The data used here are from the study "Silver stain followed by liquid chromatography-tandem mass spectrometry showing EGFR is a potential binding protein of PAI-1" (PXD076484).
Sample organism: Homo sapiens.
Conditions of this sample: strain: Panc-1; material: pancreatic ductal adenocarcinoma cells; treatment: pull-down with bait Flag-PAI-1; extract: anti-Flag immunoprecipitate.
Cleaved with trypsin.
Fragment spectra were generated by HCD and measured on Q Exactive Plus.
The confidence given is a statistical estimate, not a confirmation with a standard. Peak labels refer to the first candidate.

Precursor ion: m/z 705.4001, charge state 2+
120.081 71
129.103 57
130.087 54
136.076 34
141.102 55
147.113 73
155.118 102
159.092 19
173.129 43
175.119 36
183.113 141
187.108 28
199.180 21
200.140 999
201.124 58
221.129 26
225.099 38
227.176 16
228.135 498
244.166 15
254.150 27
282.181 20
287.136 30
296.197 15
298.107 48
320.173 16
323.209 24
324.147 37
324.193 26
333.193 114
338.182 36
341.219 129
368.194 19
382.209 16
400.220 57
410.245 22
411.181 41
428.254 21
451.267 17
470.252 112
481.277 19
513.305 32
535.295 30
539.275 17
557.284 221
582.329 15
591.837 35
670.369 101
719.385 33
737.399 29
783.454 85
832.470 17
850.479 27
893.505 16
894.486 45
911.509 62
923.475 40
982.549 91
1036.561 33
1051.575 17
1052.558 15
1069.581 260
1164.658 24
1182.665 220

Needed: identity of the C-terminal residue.
Lysine (K).

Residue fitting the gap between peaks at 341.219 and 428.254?
Subtraction gives 87.035, which matches the residue mass of serine (S) (87.032).

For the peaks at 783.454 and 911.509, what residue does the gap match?
The match is glutamine (Q): gap 128.055, residue mass 128.059.

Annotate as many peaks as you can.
{"147.11": "y1", "333.19": "y2", "470.25": "y3", "557.28": "y4", "670.37": "y5", "783.45": "y6", "911.51": "y7", "982.55": "y8", "1069.58": "y9", "535.30": "y9^2+", "1182.67": "y10", "591.84": "y10^2+", "228.14": "b2", "341.22": "b3", "428.25": "b4", "129.10": "y1-H2O", "130.09": "y1-NH3", "539.28": "y4-H2O", "893.51": "y7-H2O", "894.49": "y7-NH3", "1051.58": "y9-H2O", "1052.56": "y9-NH3", "1164.66": "y10-H2O", "323.21": "b3-H2O", "324.19": "b3-NH3", "410.25": "b4-H2O", "481.28": "b5-H2O", "200.14": "a2", "173.13": "internal-LS-CO", "183.11": "internal-LS-H2O", "199.18": "internal-IL-CO", "201.12": "internal-LS", "225.10": "internal-SH", "227.18": "internal-IL", "287.14": "internal-SAQ", "320.17": "internal-ISH-H2O", "324.15": "internal-HW", "338.18": "internal-ISH", "400.22": "internal-LSAQ", "411.18": "internal-SHW", "451.27": "internal-LISH", "159.09": "immonium W"}

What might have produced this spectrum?
1. NILSAQLISHWK (secure, 99%)